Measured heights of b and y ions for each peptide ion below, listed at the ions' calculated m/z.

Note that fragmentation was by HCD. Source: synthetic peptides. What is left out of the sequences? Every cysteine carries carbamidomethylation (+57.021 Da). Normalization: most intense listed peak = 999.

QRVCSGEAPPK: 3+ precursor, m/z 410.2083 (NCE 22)
147.11 43 y1
171.11 64 y3++
206.63 129 y4++
244.17 279 y2
272.64 226 b4++
285.17 86 b2
299.66 97 y6++
316.15 129 b5++
341.22 999 y3
343.18 54 y7++
344.66 161 b6++
384.24 161 b3
409.18 236 b7++
412.26 774 y4
423.19 86 y8++
444.70 140 b8++
472.73 64 y9++
493.23 86 b9++
541.30 236 y5
544.27 161 b4
550.78 86 y10++
598.32 473 y6
631.30 118 b5
685.35 258 y7
688.32 140 b6
817.36 150 b7
845.38 54 y8
888.40 64 b8

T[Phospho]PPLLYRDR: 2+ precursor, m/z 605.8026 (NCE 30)
175.12 150 y1
290.15 10 y2
466.77 100 y7++
515.30 999 y8++
609.31 10 y4
722.39 10 y5
835.48 20 y6
932.53 40 y7

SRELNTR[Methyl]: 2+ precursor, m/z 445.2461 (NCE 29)
189.13 799 y1
244.14 140 b2
290.18 110 y2
373.18 130 b3
401.73 70 y6++
404.23 260 y3
486.27 50 b4
517.31 400 y4
600.31 240 b5
646.35 999 y5
701.36 300 b6

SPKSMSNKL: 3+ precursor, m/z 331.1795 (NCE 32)
132.10 220 y1
157.10 669 b3++
185.09 260 b2
260.20 999 y2
313.19 509 b3
374.24 280 y3
400.22 859 b4
404.22 90 y7++
461.27 639 y4
592.31 100 y5
679.34 420 y6
807.44 200 y7

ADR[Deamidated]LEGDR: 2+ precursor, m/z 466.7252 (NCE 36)
175.12 509 y1
187.07 270 b2
290.15 40 y2
295.15 50 y5++
344.16 70 b3
347.17 589 y3
476.21 989 y4
589.29 999 y5
746.38 10 y6

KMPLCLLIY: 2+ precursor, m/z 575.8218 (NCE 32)
182.08 360 y1
260.14 20 b2
295.17 210 y2
315.66 70 b5++
372.20 80 b6++
428.74 20 b7++
470.28 30 b4
630.31 100 b5
743.39 340 b6
794.45 999 y6
856.48 470 b7
969.56 160 b8

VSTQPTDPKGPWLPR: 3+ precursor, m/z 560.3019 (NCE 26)
187.11 80 b2
272.17 20 y2
416.21 40 b4
427.26 20 y7++
475.78 410 y8++
533.30 20 y9++
583.82 30 y10++
632.35 999 y11++
668.39 20 y5
696.38 50 y12++
725.41 100 y6
729.34 30 b7
746.90 170 y13++
790.41 240 y14++
950.56 90 y8
1263.68 20 y11

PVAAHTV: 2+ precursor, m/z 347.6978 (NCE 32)
110.07 999 immonium H
118.09 80 y1
197.13 260 b2
219.13 190 y2
238.63 330 b5++
268.17 240 b3
289.16 90 b6++
339.20 180 b4
356.19 330 y3
427.23 90 y4
476.26 100 b5
498.27 310 y5
597.34 190 y6

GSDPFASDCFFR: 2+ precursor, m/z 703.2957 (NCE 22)
175.12 30 y1
260.09 30 b3
322.19 30 y2
357.14 40 b4
469.26 20 y3
504.21 60 b5
525.23 10 y8++
573.76 999 y9++
575.25 160 b6
629.29 40 y4
631.27 190 y10++
662.28 40 b7
744.31 70 y5
777.30 10 b8
831.35 230 y6
902.38 150 y7
1049.45 50 y8
1146.50 80 y9

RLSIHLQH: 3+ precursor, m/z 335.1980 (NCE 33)
156.08 999 y1
267.64 170 y4++
270.19 180 b2
284.14 70 y2
304.19 190 b5++
357.22 689 b3
360.73 10 b6++
397.22 120 y3
470.31 669 b4
534.28 60 y4
607.37 230 b5
720.45 20 b6